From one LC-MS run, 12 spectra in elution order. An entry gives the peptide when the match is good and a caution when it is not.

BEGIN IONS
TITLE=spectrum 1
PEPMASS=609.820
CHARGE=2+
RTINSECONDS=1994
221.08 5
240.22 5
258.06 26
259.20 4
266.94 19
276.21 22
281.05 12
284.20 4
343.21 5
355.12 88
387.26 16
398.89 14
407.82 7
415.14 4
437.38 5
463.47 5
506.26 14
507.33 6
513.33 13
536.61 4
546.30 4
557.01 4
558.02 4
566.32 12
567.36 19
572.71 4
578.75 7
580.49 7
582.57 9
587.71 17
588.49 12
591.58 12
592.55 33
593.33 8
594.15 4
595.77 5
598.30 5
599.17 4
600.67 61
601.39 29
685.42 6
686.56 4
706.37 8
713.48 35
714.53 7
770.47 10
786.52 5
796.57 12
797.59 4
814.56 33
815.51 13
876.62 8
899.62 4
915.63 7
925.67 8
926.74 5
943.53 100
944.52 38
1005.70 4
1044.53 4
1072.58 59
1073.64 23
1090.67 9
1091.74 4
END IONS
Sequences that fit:
1. (cam)-REGLSLTEEK	70%
2. RE(cam)GLSLTEEK	5%
Assignments (top candidate): y2 = 276.21; b2 = 343.21; y3-H2O = 387.26; y4 = 506.26; y4 13C = 507.33; b4 = 513.33; prec-H2O 2+ = 600.67; a6 = 685.42; y6 = 706.37; b6 = 713.48; b6 13C = 714.53; a7 = 786.52; b7-H2O = 796.57; b7 = 814.56; b7 13C = 815.51; y8 = 876.62; a8 = 915.63; b8 = 943.53; b8 13C = 944.52; y9 = 1005.70; a9 = 1044.53; b9 = 1072.58; b9 13C = 1073.64

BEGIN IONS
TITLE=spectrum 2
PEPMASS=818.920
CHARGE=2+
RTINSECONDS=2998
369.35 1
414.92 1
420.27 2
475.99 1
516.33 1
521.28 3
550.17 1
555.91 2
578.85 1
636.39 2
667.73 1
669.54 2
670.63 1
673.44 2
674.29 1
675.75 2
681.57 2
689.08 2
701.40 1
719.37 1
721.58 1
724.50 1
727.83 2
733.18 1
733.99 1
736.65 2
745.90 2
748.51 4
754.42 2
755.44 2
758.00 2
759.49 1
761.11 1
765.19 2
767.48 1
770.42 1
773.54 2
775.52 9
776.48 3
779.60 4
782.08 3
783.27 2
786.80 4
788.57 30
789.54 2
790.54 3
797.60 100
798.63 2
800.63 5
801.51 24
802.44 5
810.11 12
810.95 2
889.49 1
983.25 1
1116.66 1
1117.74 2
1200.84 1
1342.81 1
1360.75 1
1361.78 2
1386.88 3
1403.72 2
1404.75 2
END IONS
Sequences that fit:
1. (carb)-EMSKRLTNLTGESK	45%
2. EMSK(carb)RLTNLTGESK	30%
Assignments (top candidate): y5 = 521.28; y7 = 748.51; b6 = 788.57; b6 13C = 789.54; prec-H2O 2+ = 810.11; b12-NH3 = 1386.88; b12 = 1403.72; b12 13C = 1404.75

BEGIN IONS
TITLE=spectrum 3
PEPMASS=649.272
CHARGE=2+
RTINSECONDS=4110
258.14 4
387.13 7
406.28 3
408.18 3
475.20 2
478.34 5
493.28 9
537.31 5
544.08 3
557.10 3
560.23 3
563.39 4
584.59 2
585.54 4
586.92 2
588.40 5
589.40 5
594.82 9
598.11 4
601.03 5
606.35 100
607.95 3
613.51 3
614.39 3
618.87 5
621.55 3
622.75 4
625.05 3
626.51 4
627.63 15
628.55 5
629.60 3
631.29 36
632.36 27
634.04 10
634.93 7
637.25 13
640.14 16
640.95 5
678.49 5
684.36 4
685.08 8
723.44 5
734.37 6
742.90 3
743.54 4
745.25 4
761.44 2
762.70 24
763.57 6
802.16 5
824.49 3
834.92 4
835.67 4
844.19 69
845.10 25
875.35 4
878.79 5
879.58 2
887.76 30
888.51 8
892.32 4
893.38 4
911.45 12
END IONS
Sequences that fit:
1. (carb)-EDVSTWEC(cam)TK	35%
Assignments: b3 = 387.13; y3 = 408.18; y4 = 537.31; prec-H2O 2+ = 640.14; y5 = 723.44; b6 = 761.44; y6 = 824.49; y7-H2O = 893.38; y7 = 911.45

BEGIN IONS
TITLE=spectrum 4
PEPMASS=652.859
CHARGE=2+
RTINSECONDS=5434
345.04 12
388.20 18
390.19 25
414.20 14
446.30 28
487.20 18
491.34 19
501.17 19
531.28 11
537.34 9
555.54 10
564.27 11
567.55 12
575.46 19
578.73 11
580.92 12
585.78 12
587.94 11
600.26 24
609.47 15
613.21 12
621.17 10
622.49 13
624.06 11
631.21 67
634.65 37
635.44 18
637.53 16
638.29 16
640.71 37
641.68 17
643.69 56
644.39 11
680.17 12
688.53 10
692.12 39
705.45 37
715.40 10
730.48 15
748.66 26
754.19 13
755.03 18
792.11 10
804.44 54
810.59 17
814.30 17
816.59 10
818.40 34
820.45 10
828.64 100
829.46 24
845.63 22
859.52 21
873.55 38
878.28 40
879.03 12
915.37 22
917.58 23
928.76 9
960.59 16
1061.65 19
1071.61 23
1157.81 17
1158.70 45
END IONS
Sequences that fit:
1. (carb)-TVTSGQLESVIK	85%
Molecular formula: C55H97N15O21; Organism: Bacillus subtilis
Assignments: b4-H2O = 414.20; y4 = 446.30; y5 = 575.46; y11 2+ = 580.92; prec-H2O 2+ = 643.69; y6 = 688.53; b7 = 730.48; y7 = 816.59; b8 = 859.52; y8 = 873.55; y9 = 960.59; y10 = 1061.65; b11 = 1158.70

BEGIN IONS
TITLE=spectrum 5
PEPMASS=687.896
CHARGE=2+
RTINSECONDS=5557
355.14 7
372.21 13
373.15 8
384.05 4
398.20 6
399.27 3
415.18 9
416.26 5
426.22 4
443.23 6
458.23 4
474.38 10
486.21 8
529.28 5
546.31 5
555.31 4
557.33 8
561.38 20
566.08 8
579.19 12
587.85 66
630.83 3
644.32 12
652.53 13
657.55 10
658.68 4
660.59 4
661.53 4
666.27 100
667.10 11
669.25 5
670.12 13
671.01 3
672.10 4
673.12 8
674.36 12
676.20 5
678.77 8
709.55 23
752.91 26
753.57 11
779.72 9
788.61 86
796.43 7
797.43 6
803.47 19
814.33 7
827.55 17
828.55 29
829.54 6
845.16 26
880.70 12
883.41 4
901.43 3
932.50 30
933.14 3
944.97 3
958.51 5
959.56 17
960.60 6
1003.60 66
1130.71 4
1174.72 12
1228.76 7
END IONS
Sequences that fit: not identified

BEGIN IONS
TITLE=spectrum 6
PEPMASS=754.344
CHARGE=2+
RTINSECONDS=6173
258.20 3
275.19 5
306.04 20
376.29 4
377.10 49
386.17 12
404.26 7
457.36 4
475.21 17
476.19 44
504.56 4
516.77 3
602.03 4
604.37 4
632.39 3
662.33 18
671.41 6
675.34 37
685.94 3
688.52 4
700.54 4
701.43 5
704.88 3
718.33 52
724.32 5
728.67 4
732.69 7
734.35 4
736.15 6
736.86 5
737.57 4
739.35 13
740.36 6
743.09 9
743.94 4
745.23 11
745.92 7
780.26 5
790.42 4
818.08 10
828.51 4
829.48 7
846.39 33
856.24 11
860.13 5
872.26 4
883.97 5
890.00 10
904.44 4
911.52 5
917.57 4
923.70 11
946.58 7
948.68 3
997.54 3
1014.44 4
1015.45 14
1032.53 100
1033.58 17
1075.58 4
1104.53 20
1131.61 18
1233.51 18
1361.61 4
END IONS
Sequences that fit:
1. (carb)-DFAVWQNEAEQK	90%
Molecular formula: C66H94N18O23; Organism: Bacillus subtilis
Assignments: y2-NH3 = 258.20; y2 = 275.19; b2 = 306.04; b3 = 377.10; y3-H2O = 386.17; y3 = 404.26; y4 = 475.21; b4 = 476.19; y8 2+ = 516.77; y5 = 604.37; b5 = 662.33; y11 2+ = 675.34; y6 = 718.33; prec-H2O 2+ = 745.23; b6 = 790.42; y7 = 846.39; b7 = 904.44; y8-H2O = 1014.44; b8-H2O or y8-NH3 = 1015.45; y8 = 1032.53; y8 13C = 1033.58; b9 = 1104.53; y9 = 1131.61; b10 = 1233.51; b11 = 1361.61

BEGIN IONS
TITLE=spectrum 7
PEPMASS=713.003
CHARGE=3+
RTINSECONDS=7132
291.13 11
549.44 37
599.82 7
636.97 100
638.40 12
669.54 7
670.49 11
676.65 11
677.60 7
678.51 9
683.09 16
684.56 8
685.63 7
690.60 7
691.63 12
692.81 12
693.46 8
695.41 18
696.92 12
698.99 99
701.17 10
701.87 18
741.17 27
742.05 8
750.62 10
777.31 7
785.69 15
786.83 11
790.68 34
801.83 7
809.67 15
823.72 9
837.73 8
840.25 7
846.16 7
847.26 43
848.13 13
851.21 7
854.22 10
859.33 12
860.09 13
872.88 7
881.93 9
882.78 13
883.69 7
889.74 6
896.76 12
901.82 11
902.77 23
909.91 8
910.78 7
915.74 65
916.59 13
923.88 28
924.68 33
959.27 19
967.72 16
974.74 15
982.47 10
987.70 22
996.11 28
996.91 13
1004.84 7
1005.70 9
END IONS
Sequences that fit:
1. (carb)-ADFDRFRC(cam)LQFAFESGK	30%
Assignments: y3 = 291.13; y13 3+ = 549.44; y15 3+ = 636.97; y6 = 638.40; b11 2+ = 750.62; y13 2+ = 823.72; b13 2+ = 859.33; b14 2+ = 923.88; b15 2+ = 967.72; b16 2+ = 996.11

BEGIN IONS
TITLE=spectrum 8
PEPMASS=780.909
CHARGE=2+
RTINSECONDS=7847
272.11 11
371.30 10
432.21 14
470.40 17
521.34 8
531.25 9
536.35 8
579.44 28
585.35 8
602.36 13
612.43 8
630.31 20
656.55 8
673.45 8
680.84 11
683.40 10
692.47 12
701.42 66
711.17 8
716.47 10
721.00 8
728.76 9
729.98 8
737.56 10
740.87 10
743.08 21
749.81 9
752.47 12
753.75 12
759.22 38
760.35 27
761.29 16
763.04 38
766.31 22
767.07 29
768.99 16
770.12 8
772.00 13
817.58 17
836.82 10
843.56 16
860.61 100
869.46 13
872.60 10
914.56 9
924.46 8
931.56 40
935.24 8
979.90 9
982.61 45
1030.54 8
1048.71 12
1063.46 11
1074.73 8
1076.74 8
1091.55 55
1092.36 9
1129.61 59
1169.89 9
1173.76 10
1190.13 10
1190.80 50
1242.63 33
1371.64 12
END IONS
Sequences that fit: unassigned

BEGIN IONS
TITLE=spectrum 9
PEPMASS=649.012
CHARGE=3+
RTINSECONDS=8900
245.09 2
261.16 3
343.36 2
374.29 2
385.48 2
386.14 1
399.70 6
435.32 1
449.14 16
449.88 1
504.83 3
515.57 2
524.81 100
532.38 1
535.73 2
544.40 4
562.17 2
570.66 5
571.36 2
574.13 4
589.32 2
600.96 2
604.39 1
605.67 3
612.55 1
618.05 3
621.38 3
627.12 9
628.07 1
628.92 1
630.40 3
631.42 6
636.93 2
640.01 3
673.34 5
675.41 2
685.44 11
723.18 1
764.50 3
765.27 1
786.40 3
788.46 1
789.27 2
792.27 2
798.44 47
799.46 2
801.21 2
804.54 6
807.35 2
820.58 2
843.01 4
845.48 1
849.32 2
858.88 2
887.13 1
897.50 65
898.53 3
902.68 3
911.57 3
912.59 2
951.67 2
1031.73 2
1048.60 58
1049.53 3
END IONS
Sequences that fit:
1. (carb)-ELRDQLVPFMEGLLNK	85%
Molecular formula: C86H141N23O26S
Assignments: y2 = 261.16; b6 2+ = 399.70; b7 2+ = 449.14; y9 2+ = 524.81; y5 = 544.40; b10 2+ = 636.93; y6 = 673.34; b5 = 685.44; b6 = 798.44; b6 13C = 799.46; y7 = 804.54; b14 2+ = 843.01; b7 = 897.50; b7 13C = 898.53; y9 = 1048.60; y9 13C = 1049.53

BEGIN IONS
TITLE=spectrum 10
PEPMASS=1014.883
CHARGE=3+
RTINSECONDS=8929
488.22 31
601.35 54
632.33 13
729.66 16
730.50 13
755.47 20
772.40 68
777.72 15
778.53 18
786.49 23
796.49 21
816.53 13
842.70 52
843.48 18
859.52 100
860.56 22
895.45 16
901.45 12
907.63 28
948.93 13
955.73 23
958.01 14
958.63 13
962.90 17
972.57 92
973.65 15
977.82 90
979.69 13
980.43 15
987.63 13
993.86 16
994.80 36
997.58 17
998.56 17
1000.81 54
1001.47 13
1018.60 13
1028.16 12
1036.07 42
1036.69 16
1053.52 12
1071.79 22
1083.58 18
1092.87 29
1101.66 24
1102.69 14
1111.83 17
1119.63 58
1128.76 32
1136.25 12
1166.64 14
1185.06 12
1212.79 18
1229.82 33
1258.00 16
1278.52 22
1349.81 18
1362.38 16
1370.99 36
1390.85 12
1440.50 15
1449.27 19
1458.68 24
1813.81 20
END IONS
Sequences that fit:
1. LNGFAEGTEVTPELLLETGVISK(carb)LNAGVK	40%
Assignments: y5 = 488.22; y6 = 601.35; b6 = 632.33; y7-NH3 = 755.47; y7 = 772.40; b15 2+ = 786.49; b16 2+ = 842.70; y8 = 859.52; y8 13C = 860.56; b9-H2O = 901.45; b17 2+ = 907.63; b18-H2O 2+ = 948.93; b18 2+ = 958.01; y18 2+ = 962.90; y9 = 972.57; y9 13C = 973.65; b10-NH3 = 1001.47; b10 = 1018.60; b20 2+ = 1036.07; y10 = 1071.79; b21-H2O 2+ = 1083.58; b21 2+ = 1092.87; b11 = 1119.63; y11 = 1128.76; b22 2+ = 1136.25; b23-H2O 2+ or y12-NH3 = 1212.79; y12 = 1229.82; b24 2+ = 1278.52; b26 2+ = 1370.99; b14 = 1458.68; b17 = 1813.81

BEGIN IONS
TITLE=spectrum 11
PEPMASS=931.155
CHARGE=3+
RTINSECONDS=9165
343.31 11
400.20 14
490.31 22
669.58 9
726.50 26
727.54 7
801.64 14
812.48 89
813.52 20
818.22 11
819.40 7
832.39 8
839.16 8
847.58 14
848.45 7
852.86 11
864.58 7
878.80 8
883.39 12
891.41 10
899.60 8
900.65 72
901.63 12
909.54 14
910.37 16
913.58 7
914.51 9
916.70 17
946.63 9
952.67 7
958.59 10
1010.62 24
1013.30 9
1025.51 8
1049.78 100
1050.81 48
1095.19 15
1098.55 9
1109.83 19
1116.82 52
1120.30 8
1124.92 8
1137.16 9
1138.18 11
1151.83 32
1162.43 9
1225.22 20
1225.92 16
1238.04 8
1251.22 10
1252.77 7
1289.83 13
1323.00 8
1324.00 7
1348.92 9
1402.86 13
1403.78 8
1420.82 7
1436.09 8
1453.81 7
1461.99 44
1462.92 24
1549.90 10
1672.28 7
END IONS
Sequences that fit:
1. (cam)-IQGIGAGFVPDILNTEVYDEIFPVK	25%
Assignments: y3 = 343.31; y4 = 490.31; b8 = 801.64; y7 = 847.58; y7 13C = 848.45; b17 2+ = 891.41; b9 = 900.65; b9 13C = 901.63; y16 2+ = 946.63; y8 = 1010.62; b20 2+ = 1095.19; y19 2+ = 1098.55; y9 = 1109.83; y20-H2O 2+ = 1124.92; b21 2+ = 1151.83; y21 2+ = 1162.43; b22 2+ = 1225.22; b12 = 1225.92; y12 = 1453.81; y13-NH3 = 1549.90

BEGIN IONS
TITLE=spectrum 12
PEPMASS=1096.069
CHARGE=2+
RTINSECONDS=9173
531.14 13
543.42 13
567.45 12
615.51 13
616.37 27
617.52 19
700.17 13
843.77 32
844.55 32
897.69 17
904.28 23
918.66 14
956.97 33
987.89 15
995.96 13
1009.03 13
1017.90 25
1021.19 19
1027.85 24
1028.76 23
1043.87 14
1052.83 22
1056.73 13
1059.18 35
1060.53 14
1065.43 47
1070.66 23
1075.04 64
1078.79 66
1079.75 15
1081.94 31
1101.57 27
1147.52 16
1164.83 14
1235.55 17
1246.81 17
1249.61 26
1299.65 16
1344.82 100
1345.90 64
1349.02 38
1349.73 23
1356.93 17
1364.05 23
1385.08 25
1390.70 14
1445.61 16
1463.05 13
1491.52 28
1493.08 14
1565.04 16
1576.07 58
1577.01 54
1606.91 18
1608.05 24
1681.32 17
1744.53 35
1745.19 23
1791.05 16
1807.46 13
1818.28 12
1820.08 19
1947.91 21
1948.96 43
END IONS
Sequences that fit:
1. (carb)-DLISLDFPGYAIGGLSVGEPK	85%
Molecular formula: C100H155N23O32; Organism: Bacillus subtilis
Assignments: b5-H2O = 567.45; y9 = 843.77; y18 2+ = 904.28; y10 = 956.97; y11 = 1027.85; b10 = 1164.83; y14 = 1344.82; y14 13C = 1345.90; b12 = 1349.02; b14 = 1463.05; b15 = 1576.07; b15 13C = 1577.01; y16 = 1606.91

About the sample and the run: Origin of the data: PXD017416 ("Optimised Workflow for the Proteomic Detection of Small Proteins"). Sample source (organism): Bacillus subtilis subsp. subtilis str. 168. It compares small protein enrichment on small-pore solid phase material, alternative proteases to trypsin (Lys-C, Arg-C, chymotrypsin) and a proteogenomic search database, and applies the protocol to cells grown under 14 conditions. Recorded for this sample: strain: 168 trp+; material: cells; extract: Lys-C digest; method: LTQ Orbitrap Elite, CID. Peptides were generated by digestion with trypsin. Precursors were fragmented using CID. Expect fragment mass errors of up to 0.5 m/z.